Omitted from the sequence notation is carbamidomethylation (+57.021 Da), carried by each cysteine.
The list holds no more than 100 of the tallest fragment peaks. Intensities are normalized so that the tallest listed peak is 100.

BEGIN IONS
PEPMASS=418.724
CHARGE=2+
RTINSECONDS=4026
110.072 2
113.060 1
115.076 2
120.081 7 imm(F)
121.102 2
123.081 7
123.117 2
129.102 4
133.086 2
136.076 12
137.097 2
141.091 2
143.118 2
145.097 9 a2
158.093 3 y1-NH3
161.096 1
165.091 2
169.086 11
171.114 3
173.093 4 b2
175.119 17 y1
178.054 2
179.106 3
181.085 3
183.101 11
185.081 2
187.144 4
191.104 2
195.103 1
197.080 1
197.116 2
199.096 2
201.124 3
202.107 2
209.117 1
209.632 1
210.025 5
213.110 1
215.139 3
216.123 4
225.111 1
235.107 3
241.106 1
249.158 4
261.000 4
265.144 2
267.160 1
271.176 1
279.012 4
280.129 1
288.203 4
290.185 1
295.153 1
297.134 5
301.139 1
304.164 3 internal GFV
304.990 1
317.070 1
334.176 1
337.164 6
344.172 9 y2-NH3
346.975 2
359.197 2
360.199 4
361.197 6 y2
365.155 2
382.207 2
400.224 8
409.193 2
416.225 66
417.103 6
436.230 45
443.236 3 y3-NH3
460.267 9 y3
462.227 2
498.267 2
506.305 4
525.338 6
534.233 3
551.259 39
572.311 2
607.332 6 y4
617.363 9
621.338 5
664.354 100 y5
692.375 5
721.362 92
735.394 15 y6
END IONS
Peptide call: TAGFVWR, near certain, 99%
Calculated mass: 835.4341 Da
Share of listed intensity explained: 29%
Cleavages seen: 6 of 6
Protein: Mitochondrial NADH:ubiquinone oxidoreductase 16 kDa subunit (CHLRE_08g378050v5, Q6QAY0)
Position in protein: 66-72
Precursor neutral mass: 835.433 Da
Order not fixed by the main ion series: none

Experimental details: The sample was obtained from Chlamydomonas reinhardtii. Sample details: material: isolated lipid droplets; treatment: nitrogen starvation; genotype: wild type. Proteins were cut into peptides with trypsin. The instrument was Q Exactive HF.